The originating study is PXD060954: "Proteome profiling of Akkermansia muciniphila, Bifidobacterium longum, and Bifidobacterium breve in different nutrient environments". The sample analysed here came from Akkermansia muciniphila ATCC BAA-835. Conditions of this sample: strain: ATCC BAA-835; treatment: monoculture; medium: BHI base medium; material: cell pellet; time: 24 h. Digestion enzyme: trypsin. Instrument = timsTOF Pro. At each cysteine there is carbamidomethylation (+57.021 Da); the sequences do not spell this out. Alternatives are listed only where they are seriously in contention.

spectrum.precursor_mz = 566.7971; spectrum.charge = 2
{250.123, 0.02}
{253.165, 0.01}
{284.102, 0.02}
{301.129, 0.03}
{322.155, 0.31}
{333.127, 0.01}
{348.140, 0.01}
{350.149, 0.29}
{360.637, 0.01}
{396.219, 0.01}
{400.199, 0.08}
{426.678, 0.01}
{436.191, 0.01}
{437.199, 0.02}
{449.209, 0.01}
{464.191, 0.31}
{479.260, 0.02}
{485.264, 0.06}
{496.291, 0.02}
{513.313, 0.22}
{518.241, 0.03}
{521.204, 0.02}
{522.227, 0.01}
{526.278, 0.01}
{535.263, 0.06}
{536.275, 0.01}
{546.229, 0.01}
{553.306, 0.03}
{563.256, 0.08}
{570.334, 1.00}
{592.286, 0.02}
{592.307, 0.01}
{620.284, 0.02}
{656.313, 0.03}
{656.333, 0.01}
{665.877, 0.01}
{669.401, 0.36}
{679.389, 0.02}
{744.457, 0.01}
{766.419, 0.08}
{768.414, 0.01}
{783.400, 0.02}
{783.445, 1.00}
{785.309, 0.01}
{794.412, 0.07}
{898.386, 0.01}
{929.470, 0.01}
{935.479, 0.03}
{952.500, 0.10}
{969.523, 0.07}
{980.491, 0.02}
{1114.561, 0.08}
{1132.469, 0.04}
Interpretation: YWNVGPQLR
Probability correct: 99%
Mods: none | Theoretical neutral mass: 1131.5825 Da | Precursor error: -2.5 ppm | Matched intensity: 87% | Cleavages seen: 5 of 8 | Species: Akkermansia muciniphila | Precursor neutral mass: 1131.580 Da | Stretches of unproven order: P6-R9
Labelled peaks: 783.445 (y7), 570.334 (y5), 669.401 (y6), 464.191 (b3), 322.155 (a2), 350.149 (b2), 513.313 (y4), 952.500 (y8-NH3), 563.256 (b4), 400.199 (internal WNV), 766.419 (y7-NH3), 969.523 (y8), 535.263 (a4), 485.264 (y8++), 301.129 (internal WN), 553.306 (y5-NH3), 592.286 (a5), 620.284 (b5), 496.291 (y4-NH3), 546.229 (b4-NH3)